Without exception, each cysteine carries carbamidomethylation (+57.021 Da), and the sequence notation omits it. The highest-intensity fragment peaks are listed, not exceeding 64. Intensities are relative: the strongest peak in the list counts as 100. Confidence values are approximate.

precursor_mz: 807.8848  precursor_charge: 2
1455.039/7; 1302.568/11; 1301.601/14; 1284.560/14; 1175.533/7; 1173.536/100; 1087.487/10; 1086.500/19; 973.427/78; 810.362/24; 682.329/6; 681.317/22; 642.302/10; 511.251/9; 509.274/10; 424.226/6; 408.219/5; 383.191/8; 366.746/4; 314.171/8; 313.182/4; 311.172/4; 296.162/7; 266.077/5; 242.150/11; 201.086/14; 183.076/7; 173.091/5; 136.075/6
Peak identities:
y3+ 408.22
y4+ 509.27
y6+ 681.32
y7+ 810.36
y8+ 973.43
y9+ 1086.50
y10+ 1173.54
y11+ 1301.60
b2+ 201.09
b3+ 314.17
y11-NH3+ 1284.56
y11-H2O++ 642.30
b2-H2O+ 183.08
b3-H2O+ 296.16
b4-H2O+ 424.23
b5-H2O+ 511.25
a2+ 173.09
LQ internal 242.15
imm. Y 136.08
Ranking:
  EALQSIYEGDTNFK - 0.99
Elemental formula: C71H107N17O26; Calculated monoisotopic mass: 1613.7573 Da; Error: -1.4 ppm; Matched intensity: 85%; Bond coverage: 9 of 13; From protein: GM16226p (Dmel\CG10343, Q9VJ60); Location: 13-26; Neutral mass: 1613.755 Da

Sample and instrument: Sample origin: Drosophila melanogaster. Conditions of this sample: strain: S2 cells; material: nuclear extract; extract: immunoprecipitation eluate. The protease used was trypsin. Acquired on Orbitrap Fusion Lumos.